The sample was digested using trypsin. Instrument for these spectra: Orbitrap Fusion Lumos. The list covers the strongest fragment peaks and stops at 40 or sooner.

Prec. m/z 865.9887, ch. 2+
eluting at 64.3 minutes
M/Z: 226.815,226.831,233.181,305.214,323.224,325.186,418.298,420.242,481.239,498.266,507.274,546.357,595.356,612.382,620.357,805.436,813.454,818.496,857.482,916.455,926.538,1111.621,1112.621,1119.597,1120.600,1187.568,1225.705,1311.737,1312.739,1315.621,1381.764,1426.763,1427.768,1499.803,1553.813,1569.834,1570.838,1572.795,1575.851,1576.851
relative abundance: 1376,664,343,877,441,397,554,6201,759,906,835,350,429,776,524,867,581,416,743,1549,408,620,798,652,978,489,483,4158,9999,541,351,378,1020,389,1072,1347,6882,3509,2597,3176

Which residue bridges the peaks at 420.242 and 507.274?
Gap 87.032: serine (S), residue mass 87.032.

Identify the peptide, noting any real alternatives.
(tmtpro)-N(deam)SIGQLSNPVQIR
Estimated probability: 99%

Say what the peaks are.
{"305.214": "tag ion", "325.186": "internal PVQ", "420.242": "b1", "507.274": "b2", "595.356": "y5-17", "612.382": "y5", "620.357": "b3", "805.436": "b5", "813.454": "y7", "857.482": "precursor-17(2+)", "926.538": "y8", "1111.621": "y10", "1112.621": "y10 M+1", "1119.597": "b8", "1311.737": "y12"}

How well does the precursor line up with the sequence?
From the calculated m/z, 865.9896, an error of -1.1 ppm follows.

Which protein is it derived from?
Large ribosomal subunit protein uL29 (rpmC, Q6MJ22), residues 32 to 44.

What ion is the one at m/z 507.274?
At m/z 507.274: b2, corresponding to the first 2 residues (NS), charge 1+.